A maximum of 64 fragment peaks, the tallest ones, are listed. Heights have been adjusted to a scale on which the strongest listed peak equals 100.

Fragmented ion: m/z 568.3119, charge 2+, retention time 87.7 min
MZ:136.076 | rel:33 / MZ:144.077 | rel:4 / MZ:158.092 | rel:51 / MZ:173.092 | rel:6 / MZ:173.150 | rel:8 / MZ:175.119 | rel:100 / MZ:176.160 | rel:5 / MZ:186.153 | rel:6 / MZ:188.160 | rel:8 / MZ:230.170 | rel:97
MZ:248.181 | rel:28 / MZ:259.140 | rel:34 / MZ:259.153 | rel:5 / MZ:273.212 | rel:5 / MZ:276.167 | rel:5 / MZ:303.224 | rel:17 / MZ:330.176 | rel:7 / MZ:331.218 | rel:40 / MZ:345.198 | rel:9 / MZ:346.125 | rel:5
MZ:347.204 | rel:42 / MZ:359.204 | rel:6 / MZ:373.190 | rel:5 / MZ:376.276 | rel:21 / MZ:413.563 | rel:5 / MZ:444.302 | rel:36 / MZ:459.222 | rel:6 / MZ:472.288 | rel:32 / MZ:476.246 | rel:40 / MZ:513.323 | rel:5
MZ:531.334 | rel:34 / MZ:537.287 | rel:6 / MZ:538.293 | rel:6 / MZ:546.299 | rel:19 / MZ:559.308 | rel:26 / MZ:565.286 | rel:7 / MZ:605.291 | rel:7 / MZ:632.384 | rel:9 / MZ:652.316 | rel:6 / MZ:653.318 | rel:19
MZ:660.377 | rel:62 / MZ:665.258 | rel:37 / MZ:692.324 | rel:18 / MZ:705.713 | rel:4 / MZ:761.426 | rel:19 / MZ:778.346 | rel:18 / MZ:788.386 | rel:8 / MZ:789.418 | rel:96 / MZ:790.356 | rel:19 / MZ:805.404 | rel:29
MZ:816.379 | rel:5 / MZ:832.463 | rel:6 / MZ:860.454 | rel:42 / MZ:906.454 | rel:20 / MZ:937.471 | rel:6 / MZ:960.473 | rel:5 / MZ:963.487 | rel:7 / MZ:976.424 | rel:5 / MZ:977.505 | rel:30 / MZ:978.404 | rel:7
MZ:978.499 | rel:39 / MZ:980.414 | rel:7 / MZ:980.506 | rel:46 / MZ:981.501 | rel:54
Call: [+229.1629]-TLSEEATR - very high
Modified residues: a TMT 6/10/11-plex tag on the N-terminus
Molecular formula: C44[13C]4H83N12[15N]O18
Error: +0.8 ppm
Intensity explained: 61%
Cleavages seen: 7 of 7
Protein: Rootletin (CROCC, Q5TZA2)
Taxon: Homo sapiens
Precursor neutral mass: 1134.609 Da
Order not fixed by the main ion series: none
Annotated peaks:
MZ:136.076 | rel:33 | annotation:n/a / MZ:144.077 | rel:4 | annotation:n/a / MZ:158.092 | rel:51 | annotation:y1-NH3 / MZ:173.092 | rel:6 | annotation:AT internal / MZ:173.150 | rel:8 | annotation:n/a / MZ:175.119 | rel:100 | annotation:y1 / MZ:176.160 | rel:5 | annotation:n/a / MZ:186.153 | rel:6 | annotation:n/a / MZ:188.160 | rel:8 | annotation:n/a / MZ:230.170 | rel:97 | annotation:whole tag
MZ:248.181 | rel:28 | annotation:n/a / MZ:259.140 | rel:34 | annotation:y2-NH3 / MZ:259.153 | rel:5 | annotation:n/a / MZ:273.212 | rel:5 | annotation:n/a / MZ:276.167 | rel:5 | annotation:y2 / MZ:303.224 | rel:17 | annotation:a1 / MZ:330.176 | rel:7 | annotation:y3-NH3 / MZ:331.218 | rel:40 | annotation:b1 / MZ:345.198 | rel:9 | annotation:n/a / MZ:346.125 | rel:5 | annotation:SEE internal
MZ:347.204 | rel:42 | annotation:y3 / MZ:359.204 | rel:6 | annotation:n/a / MZ:373.190 | rel:5 | annotation:n/a / MZ:376.276 | rel:21 | annotation:n/a / MZ:413.563 | rel:5 | annotation:n/a / MZ:444.302 | rel:36 | annotation:b2 / MZ:459.222 | rel:6 | annotation:y4-NH3 / MZ:472.288 | rel:32 | annotation:n/a / MZ:476.246 | rel:40 | annotation:y4 / MZ:513.323 | rel:5 | annotation:b3-H2O
MZ:531.334 | rel:34 | annotation:b3 / MZ:537.287 | rel:6 | annotation:n/a / MZ:538.293 | rel:6 | annotation:n/a / MZ:546.299 | rel:19 | annotation:n/a / MZ:559.308 | rel:26 | annotation:p-H2O++ / MZ:565.286 | rel:7 | annotation:n/a / MZ:605.291 | rel:7 | annotation:y5 / MZ:632.384 | rel:9 | annotation:a4 / MZ:652.316 | rel:6 | annotation:n/a / MZ:653.318 | rel:19 | annotation:n/a
MZ:660.377 | rel:62 | annotation:b4 / MZ:665.258 | rel:37 | annotation:n/a / MZ:692.324 | rel:18 | annotation:y6 / MZ:705.713 | rel:4 | annotation:n/a / MZ:761.426 | rel:19 | annotation:a5 / MZ:778.346 | rel:18 | annotation:n/a / MZ:788.386 | rel:8 | annotation:y7-NH3 / MZ:789.418 | rel:96 | annotation:b5 / MZ:790.356 | rel:19 | annotation:n/a / MZ:805.404 | rel:29 | annotation:y7
MZ:816.379 | rel:5 | annotation:n/a / MZ:832.463 | rel:6 | annotation:a6 / MZ:860.454 | rel:42 | annotation:b6 / MZ:906.454 | rel:20 | annotation:n/a / MZ:937.471 | rel:6 | annotation:n/a / MZ:960.473 | rel:5 | annotation:n/a / MZ:963.487 | rel:7 | annotation:n/a / MZ:976.424 | rel:5 | annotation:n/a / MZ:977.505 | rel:30 | annotation:n/a / MZ:978.404 | rel:7 | annotation:n/a
MZ:978.499 | rel:39 | annotation:n/a / MZ:980.414 | rel:7 | annotation:n/a / MZ:980.506 | rel:46 | annotation:n/a / MZ:981.501 | rel:54 | annotation:n/a
Another precursor seems to contribute: [+229.1629]-C[+57.0215]C[+57.0215]DIPSR, 2+, precursor 568.77. Ions: y3 359.204 | y4 472.288 | b3 665.258 | b4 778.346

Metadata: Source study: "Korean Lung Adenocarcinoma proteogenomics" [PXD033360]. Organism(s): Homo sapiens. Experimental condition: material: lung tissue; clinical group: never-smoker lung adenocarcinoma without EGFR or ALK alteration; extract: tryptic peptides, high-pH reversed-phase fraction, global proteome; fraction: 19. Protease: trypsin. Data were collected with HCD fragmentation on Q Exactive.